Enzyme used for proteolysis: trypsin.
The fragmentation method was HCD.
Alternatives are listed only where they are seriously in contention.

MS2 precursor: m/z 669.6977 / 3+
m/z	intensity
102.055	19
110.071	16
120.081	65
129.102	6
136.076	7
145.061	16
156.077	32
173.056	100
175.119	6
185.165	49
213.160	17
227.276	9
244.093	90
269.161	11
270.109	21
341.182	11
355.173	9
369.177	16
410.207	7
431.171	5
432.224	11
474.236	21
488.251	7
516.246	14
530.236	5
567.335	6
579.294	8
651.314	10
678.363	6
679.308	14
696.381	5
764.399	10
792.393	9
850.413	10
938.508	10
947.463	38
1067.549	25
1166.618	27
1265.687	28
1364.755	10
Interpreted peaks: 185.165 -> a2 | 1265.687 -> y11 | 1166.618 -> y10 | 1067.549 -> y9 | 102.055 -> imm E | 213.160 -> b2 | 110.071 -> imm H | 1364.755 -> y12 | 938.508 -> y8 | 567.335 -> y5 | 678.363 -> y6-H2O | 175.119 -> y1 | 696.381 -> y6
Candidates, best first:
1. VIAGGGGMVVVEELEHALAR 0.90
Molecular formula: C87H147N25O27S | Monoisotopic mass: 2006.0619 Da | Mass error: +4.7 ppm | Backbone bonds with an ion: 9 of 19 | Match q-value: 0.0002 | Order taken from the database: V1-I2, A3-M8, E13-L14, H16-A19